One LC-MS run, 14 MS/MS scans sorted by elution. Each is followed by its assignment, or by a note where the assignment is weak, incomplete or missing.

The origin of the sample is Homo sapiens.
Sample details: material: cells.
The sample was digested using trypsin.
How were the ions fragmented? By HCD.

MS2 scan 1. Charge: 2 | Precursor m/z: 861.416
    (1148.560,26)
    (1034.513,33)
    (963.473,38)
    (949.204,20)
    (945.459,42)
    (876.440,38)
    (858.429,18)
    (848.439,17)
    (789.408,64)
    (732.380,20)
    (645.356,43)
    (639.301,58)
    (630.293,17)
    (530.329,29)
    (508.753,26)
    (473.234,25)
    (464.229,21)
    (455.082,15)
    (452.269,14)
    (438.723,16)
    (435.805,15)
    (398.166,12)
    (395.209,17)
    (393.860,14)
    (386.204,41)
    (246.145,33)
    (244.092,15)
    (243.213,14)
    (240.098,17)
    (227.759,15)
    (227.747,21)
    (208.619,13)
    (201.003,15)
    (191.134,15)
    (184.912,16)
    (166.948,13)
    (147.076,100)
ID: (+304.21)-PQDSGSSANEQAVQ
How sure: 99%
Peak identities:
mz,ion
147.08,y1
244.09,int. QD
246.15,y2
530.33,b2
645.36,b3
732.38,b4
789.41,b5
858.43,b6-18
876.44,b6
945.46,b7-18
963.47,b7
1034.51,b8
1148.56,b9

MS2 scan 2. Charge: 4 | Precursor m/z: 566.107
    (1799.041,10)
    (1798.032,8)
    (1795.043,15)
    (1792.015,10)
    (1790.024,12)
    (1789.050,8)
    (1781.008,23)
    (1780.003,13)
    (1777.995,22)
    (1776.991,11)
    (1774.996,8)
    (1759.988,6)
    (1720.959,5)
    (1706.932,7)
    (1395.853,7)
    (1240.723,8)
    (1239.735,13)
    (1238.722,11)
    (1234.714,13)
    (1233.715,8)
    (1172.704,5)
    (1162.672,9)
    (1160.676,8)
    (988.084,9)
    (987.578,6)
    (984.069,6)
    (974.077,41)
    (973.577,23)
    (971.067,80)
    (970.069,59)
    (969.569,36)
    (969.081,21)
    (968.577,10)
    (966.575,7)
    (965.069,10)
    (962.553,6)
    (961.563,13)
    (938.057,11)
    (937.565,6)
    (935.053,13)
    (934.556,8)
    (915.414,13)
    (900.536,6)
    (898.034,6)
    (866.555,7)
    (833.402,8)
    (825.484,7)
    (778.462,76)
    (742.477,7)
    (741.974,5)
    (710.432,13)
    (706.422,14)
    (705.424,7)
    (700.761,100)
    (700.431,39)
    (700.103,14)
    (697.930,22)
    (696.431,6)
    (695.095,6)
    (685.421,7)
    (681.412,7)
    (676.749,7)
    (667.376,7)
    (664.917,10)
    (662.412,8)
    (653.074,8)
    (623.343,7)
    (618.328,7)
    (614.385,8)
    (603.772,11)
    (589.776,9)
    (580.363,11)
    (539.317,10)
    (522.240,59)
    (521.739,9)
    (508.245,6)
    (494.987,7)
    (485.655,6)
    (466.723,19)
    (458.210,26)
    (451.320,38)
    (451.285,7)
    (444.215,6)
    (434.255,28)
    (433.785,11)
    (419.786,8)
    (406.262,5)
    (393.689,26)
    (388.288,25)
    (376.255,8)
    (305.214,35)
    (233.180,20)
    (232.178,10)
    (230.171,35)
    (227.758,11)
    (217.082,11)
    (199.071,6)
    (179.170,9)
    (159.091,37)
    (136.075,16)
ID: (+304.21)-EK(+304.21)PSK(+304.21)PTEK(+304.21) with an M+1 precursor
How sure: 90%
Peak identities:
mz,ion
305.21,whole tag
406.26,a1
433.79,b2^2
434.26,b1
451.32,y1
494.99,b5^3
580.36,y2
681.41,y3
697.93,y7^2
741.97,b5^2
742.48,b5^2 M+1
778.46,y4
866.56,b2

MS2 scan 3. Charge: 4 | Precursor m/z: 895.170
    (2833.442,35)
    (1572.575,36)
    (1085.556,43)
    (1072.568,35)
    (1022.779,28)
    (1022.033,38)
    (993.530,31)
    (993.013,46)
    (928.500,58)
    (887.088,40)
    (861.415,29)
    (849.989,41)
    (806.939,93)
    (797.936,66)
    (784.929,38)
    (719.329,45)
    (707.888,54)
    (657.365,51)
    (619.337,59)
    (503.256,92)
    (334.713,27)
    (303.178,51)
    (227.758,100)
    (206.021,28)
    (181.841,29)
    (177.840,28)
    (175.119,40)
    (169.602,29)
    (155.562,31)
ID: (+304.21)-RRPGASPTGETPTIEEGEEDEDEASEAEGAR with an M+1 precursor
How sure: 90%
Peak identities:
mz,ion
175.12,y1
303.18,y3
503.26,y5
657.37,b10^2
707.89,b11^2
719.33,y7
797.94,b13-18^2
806.94,b13^2
1085.56,b18^2

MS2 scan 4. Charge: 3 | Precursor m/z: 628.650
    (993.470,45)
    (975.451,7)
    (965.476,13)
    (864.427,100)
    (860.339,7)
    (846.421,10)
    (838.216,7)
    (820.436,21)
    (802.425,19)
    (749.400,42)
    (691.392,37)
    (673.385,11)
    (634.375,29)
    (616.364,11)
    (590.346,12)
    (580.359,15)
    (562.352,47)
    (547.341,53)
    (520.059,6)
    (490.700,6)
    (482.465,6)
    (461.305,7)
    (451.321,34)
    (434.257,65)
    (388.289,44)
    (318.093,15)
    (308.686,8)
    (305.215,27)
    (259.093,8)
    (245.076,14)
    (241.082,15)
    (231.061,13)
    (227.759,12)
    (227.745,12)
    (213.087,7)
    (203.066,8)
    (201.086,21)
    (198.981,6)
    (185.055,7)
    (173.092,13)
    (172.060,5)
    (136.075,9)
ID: (+304.21)-EISDDEAEE(-18.01)EK(+304.21)
How sure: 55%
Not ruled out: (+304.21)-EISDDEAEEE(-18.01)K(+304.21) (35%)
These differ only in where the modification sits.
Peak identities (top candidate):
mz,ion
173.09,int. EA-28
185.06,int. SD-18
201.09,int. EA
203.07,int. SD
213.09,int. EE(-18.01)-28
231.06,int. DD
241.08,int. EE(-18.01)
245.08,int. DE
305.22,whole tag
318.09,int. SDD
434.26,b1
451.32,y1
547.34,b2
562.35,y2-18
580.36,y2
616.36,b3-18
634.38,b3
673.39,y3-18
691.39,y3
749.40,b4
802.43,y4-18
820.44,y4
846.42,b5-18
864.43,b5
965.48,a6
975.45,b6-18
993.47,b6

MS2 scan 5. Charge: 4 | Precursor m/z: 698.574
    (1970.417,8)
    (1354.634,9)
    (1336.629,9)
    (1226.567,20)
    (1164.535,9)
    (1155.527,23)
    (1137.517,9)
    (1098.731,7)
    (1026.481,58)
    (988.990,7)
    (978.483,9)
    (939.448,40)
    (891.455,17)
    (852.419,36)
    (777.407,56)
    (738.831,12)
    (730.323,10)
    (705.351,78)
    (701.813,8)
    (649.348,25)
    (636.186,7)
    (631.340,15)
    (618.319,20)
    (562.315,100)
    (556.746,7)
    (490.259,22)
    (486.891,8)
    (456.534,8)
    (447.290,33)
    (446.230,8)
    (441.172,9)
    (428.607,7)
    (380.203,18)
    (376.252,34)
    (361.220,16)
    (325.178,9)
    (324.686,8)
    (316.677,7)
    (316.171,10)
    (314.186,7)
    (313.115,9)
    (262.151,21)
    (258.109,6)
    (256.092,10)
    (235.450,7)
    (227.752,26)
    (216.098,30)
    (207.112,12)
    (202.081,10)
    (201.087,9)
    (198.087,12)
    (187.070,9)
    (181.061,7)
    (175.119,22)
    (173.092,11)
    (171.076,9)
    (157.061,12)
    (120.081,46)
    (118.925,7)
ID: (+304.21)-AADSQNSGEGNTGAAESSFSQEVSR with an M+1 precursor
How sure: 95%
Peak identities:
mz,ion
120.08,imm(F)
173.09,int. AE-28
175.12,y1
187.07,int. AD
198.09,int. SQ-18
201.09,int. AE
202.08,int. NS
216.10,int. SQ
258.11,int. QE
262.15,y2
361.22,y3
376.25,b1
447.29,b2
490.26,y4
562.32,b3
618.32,y5
631.34,b4-18
649.35,b4
705.35,y6
777.41,b5
852.42,y7
891.46,b6
939.45,y8
978.48,b7
1026.48,y9
1137.52,y10-18
1155.53,y10
1164.54,b9
1226.57,y11
1336.63,y13-18
1354.63,y13

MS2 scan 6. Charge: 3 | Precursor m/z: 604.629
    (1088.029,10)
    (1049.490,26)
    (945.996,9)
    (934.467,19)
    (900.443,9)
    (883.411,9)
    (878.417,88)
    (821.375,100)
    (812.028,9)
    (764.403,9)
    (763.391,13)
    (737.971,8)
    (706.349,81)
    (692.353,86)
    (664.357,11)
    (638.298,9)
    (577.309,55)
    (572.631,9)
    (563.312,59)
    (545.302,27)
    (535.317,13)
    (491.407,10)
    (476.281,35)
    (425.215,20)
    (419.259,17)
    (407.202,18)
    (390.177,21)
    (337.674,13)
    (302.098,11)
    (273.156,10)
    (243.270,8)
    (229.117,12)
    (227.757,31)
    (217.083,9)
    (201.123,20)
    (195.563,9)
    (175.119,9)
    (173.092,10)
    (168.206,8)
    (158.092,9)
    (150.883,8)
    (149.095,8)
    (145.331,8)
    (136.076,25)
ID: (+304.21)-NGSEADIDEGLYS(-18.01)R
How sure: 85%
Peak identities:
mz,ion
136.08,imm(Y)
158.09,y1-17
175.12,y1
201.12,int. DI-28
217.08,int. SE
229.12,int. DI
302.10,int. DEG
390.18,y3-17
407.20,y3
419.26,b1
476.28,b2
535.32,a3
545.30,b3-18
563.31,b3
577.31,y5
664.36,a4
692.35,b4
706.35,y6
763.39,b5
821.38,y7
878.42,b6
934.47,y8
1049.49,y9

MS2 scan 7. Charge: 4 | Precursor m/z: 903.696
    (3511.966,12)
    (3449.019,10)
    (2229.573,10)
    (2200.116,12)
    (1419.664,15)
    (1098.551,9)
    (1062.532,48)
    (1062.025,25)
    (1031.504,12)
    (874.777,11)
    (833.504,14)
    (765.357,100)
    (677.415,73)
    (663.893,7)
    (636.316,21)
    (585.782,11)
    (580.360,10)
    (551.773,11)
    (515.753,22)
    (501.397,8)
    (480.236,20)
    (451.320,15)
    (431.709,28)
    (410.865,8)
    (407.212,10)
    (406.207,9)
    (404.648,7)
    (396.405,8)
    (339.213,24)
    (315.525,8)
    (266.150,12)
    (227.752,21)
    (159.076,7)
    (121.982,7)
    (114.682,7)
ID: (+304.21)-SEDEPPAASASAAPPPQRDEEEPDGVPEK(+304.21) with an M+1 precursor
How sure: 85%
Peak identities:
mz,ion
159.08,int. AS
266.15,int. PPA
339.21,y3^2
451.32,y1
580.36,y2
636.32,b3
677.42,y3
765.36,b4
833.50,y5
1062.03,y16^2
1062.53,y16^2 M+1

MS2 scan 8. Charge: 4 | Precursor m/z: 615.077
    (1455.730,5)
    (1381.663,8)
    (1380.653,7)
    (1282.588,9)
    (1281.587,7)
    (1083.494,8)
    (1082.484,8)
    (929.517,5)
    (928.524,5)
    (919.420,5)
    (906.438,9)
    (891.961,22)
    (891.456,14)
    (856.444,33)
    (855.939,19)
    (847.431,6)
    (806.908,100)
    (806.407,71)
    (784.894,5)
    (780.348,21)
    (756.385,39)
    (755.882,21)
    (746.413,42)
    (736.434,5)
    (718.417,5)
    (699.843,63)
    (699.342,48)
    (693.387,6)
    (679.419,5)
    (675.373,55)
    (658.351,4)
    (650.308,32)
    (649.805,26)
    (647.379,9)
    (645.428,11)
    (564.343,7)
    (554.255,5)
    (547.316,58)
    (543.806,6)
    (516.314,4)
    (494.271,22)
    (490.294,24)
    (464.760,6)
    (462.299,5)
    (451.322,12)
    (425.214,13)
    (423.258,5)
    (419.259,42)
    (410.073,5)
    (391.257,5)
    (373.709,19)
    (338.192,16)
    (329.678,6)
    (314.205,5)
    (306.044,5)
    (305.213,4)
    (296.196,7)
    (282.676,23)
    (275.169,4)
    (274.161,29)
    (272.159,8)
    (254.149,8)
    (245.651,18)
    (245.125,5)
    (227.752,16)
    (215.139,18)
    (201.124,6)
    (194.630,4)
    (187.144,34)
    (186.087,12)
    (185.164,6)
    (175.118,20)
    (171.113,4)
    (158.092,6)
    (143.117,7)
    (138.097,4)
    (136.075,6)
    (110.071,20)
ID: (+304.21)-NAGQAVTIVAQYRPEEYSR with an M+1 precursor
How sure: 99%
Peak identities:
mz,ion
136.08,imm(Y)
143.12,int. AV-28
158.09,y1-17
171.11,int. AV
175.12,y1
186.09,int. GQ
187.14,int. TI-28
201.12,int. VT
215.14,int. TI
245.13,y2-17
254.15,int. AVT-18
272.16,int. AVT
296.20,int. VTI-18
305.21,whole tag
314.21,int. VTI
391.26,a1
419.26,b1
425.21,y3
462.30,a2
490.29,b2
547.32,b3
554.26,y4
647.38,a4
649.81,y10^2
650.31,y10^2 M+1
658.35,b4-17
675.37,b4
699.34,y11^2
699.84,y11^2 M+1
718.42,a5
746.41,b5
755.88,y12^2
756.39,y12^2 M+1
780.35,y6
806.41,y13^2
806.91,y13^2 M+1
847.43,y14-17^2
855.94,y14^2
856.44,y14^2 M+1
891.46,y15^2
891.96,y15^2 M+1
919.42,y7-17
928.52,b7-18
1082.48,y8-17
1083.49,y8-17 M+1
1281.59,y10-17
1282.59,y10-17 M+1
1380.65,y11-17
1381.66,y11-17 M+1

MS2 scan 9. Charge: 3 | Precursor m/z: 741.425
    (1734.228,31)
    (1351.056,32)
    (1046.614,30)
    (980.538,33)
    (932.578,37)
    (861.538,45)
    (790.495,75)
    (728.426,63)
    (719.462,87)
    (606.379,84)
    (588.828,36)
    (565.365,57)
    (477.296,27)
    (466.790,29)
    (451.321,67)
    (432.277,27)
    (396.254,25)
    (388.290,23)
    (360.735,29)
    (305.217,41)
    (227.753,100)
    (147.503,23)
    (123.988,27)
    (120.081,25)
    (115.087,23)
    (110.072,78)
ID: (+304.21)-TSIIAAANPVGGHYNK(+304.21) with an M+1 precursor
How sure: 99%
Peak identities:
mz,ion
110.07,imm(H)
305.22,whole tag
451.32,y1
565.37,y2
606.38,b3
719.46,b4
728.43,y3
790.50,b5
861.54,b6
932.58,b7
1046.61,b8

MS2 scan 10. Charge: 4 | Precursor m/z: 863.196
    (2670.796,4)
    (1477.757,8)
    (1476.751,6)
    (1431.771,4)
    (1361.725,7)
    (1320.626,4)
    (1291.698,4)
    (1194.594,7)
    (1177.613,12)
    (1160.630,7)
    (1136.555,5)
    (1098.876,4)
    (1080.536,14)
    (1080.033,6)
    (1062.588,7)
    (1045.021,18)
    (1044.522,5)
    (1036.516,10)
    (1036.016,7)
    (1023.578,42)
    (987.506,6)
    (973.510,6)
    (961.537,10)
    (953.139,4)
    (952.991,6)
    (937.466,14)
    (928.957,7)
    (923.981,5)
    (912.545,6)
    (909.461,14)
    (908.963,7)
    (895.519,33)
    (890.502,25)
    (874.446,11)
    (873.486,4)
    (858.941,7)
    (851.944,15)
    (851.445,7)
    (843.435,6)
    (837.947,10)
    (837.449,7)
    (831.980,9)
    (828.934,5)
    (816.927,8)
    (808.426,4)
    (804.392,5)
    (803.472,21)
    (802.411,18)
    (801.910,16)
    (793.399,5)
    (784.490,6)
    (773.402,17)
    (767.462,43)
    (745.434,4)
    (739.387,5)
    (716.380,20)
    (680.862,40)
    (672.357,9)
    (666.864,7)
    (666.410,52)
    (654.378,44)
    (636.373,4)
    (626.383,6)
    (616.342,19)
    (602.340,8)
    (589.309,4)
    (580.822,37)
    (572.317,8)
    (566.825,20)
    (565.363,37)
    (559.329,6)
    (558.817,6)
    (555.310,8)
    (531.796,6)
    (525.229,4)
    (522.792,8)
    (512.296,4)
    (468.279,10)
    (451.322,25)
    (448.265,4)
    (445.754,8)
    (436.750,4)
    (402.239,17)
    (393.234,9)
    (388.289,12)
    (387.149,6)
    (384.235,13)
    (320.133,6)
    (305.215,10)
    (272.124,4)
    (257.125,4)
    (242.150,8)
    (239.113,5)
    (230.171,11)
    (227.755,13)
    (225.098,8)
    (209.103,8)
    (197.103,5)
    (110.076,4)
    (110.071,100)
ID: (+304.21)-YSVLQQHAEANGVDGVDALDTASHTNK(+304.21) with an M+1 precursor
How sure: 99%
Peak identities:
mz,ion
110.07,imm(H)
197.10,int. SH-28
209.10,int. HA
225.10,int. SH
239.11,int. HT
242.15,int. LQ
257.13,int. QQ
272.12,int. AEA
305.22,whole tag
387.15,int. DGVD
393.23,y4-18^2
402.24,y4^2
436.75,y5-18^2
445.75,y5^2
451.32,y1
468.28,b1
522.79,y7-18^2
531.80,y7^2
555.31,b2
565.36,y2
580.82,b7^2
589.31,y8^2
616.34,b8^2
626.38,a3
636.37,b3-18
654.38,b3
666.41,y3
680.86,b9^2
716.38,b10^2
767.46,b4
773.40,b11^2
793.40,b12-17^2
801.91,b12^2
802.41,b12^2 M+1
803.47,y4
816.93,y13^2
851.45,b13^2
851.94,b13^2 M+1
874.45,y14^2
890.50,y5
895.52,b5
908.96,b14^2
909.46,b14^2 M+1
923.98,y15^2
928.96,b15-17^2
937.47,b15^2
961.54,y6
1023.58,b6
1036.02,b17-17^2
1036.52,y18-17^2
1044.52,b17^2
1045.02,y18^2
1062.59,y7
1080.03,b18^2
1080.54,b18^2 M+1
1136.56,y20-17^2
1160.63,b7
1177.61,y8
1361.73,y10
1476.75,y11
1477.76,y11 M+1

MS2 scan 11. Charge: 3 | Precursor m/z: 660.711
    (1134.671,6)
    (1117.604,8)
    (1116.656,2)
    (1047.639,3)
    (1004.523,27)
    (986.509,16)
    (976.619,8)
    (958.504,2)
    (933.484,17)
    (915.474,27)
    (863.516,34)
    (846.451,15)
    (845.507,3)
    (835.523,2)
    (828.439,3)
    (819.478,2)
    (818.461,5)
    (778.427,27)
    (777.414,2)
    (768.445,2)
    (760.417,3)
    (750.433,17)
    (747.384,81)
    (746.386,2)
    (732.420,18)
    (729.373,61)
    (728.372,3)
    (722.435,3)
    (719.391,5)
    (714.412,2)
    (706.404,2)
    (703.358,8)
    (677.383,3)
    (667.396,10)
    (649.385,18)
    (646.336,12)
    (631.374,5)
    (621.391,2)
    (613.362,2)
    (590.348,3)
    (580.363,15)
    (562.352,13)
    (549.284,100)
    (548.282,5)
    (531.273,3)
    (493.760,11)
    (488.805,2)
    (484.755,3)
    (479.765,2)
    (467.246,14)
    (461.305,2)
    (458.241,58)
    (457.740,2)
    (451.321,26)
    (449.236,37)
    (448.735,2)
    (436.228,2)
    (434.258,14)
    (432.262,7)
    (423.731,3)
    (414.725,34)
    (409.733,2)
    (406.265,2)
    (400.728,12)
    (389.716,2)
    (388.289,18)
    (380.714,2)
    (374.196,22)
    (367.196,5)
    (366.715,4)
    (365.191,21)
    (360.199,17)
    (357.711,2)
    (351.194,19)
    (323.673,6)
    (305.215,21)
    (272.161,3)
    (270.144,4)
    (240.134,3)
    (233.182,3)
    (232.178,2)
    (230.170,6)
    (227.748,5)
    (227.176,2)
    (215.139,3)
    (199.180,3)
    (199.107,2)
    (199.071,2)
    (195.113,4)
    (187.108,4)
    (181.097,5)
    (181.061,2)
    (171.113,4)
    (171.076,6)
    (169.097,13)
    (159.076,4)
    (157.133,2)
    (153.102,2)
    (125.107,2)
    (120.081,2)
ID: none found

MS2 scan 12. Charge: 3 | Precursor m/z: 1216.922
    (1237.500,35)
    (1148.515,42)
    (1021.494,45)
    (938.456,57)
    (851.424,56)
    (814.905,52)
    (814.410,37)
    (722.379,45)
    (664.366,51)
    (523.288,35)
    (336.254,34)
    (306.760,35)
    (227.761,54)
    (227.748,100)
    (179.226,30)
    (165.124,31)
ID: (+304.21)-MSAQESTPIMN(+0.98)GVTGPDGEDYSPWADRK(+304.21)
How sure: 55%
Not ruled out: (+304.21)-MSAQESTPIMNGVTGPDGEDYSPWADRK(+304.21) with an M+1 precursor (5%)
Deamidation and a 13C precursor both add about 1 Da.
Peak identities (top candidate):
mz,ion
523.29,b2
722.38,b4
814.41,y11^2
814.91,y11^2 M+1
851.42,b5
938.46,b6
1021.49,b7-18

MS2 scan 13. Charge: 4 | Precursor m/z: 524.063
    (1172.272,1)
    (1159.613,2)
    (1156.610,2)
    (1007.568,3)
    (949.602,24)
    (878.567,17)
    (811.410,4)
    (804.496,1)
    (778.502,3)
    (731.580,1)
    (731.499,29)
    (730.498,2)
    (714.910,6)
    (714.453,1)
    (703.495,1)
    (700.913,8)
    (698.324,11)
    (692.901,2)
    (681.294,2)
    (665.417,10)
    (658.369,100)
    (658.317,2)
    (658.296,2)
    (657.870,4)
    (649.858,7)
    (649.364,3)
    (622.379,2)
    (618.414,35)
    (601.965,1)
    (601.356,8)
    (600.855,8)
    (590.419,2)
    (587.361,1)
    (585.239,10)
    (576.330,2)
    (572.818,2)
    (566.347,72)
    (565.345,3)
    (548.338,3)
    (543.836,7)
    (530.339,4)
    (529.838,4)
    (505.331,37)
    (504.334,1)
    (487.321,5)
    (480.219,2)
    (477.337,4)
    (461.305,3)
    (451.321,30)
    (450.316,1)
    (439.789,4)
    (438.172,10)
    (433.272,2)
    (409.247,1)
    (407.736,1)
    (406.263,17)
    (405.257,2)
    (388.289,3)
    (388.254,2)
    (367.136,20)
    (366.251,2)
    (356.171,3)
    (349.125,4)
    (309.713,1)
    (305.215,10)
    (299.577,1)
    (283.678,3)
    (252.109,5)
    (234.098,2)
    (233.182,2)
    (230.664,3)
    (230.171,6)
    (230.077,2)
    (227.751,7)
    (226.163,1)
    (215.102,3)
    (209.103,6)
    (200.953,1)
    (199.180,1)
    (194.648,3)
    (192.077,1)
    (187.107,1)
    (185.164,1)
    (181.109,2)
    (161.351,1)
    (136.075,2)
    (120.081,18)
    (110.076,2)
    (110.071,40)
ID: (+304.21)-TVILFAHNDLVDK(+304.21)
How sure: 99%
Peak identities:
mz,ion
110.07,imm(H)
120.08,imm(F)
181.11,int. AH-28
187.11,int. VD-28
209.10,int. AH
215.10,int. VD
226.16,y1^2
230.08,int. ND
252.11,int. HN
283.68,y2^2
305.22,whole tag
356.17,int. FAH
367.14,int. HND
406.26,b1
438.17,int. AHND
451.32,y1
477.34,a2
480.22,int. HNDL
487.32,b2-18
505.33,b2
543.84,b7^2
548.34,y2-18
566.35,y2
572.82,y7^2
590.42,a3
600.86,b8^2
601.36,b8^2 M+1
618.41,b3
649.36,b9-18^2
649.86,b9-17^2
658.37,b9^2
665.42,y3
714.91,b10^2
731.50,b4
778.50,y4
878.57,b5
949.60,b6
1007.57,y6

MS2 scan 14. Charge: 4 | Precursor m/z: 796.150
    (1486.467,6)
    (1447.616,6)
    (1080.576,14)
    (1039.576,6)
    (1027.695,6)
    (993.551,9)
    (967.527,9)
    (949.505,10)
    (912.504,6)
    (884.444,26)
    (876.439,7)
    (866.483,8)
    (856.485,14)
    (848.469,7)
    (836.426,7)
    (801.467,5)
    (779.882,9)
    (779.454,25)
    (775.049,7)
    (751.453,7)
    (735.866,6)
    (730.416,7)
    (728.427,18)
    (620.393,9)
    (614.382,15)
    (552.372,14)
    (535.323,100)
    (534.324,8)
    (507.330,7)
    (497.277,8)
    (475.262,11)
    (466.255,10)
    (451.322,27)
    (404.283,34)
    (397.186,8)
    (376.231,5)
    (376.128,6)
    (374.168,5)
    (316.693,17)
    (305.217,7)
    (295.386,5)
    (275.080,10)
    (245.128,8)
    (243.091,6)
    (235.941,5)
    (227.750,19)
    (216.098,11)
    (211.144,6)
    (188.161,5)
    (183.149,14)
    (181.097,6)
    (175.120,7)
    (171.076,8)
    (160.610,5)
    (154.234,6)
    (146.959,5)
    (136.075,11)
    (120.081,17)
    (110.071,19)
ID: (+304.21)-VMPFSTAC(+57.02)NTPLSNFESHQNYK(+304.21) with an M+1 precursor
How sure: 95%
Peak identities:
mz,ion
110.07,imm(H)
120.08,imm(F)
136.08,imm(Y)
183.15,int. PL-28
211.14,int. PL
216.10,int. NT
245.13,int. PF
275.08,int. C(+57.02)N
305.22,whole tag
376.13,int. C(+57.02)NT
404.28,b1
451.32,y1
497.28,y5^2
507.33,a2
535.32,b2
614.38,y2
728.43,y3
735.87,y9^2
751.45,a4
779.45,b4
848.47,b5-18
856.49,y4
866.48,b5
884.44,y12^2
949.51,b6-18
967.53,b6
993.55,y5
1080.58,y6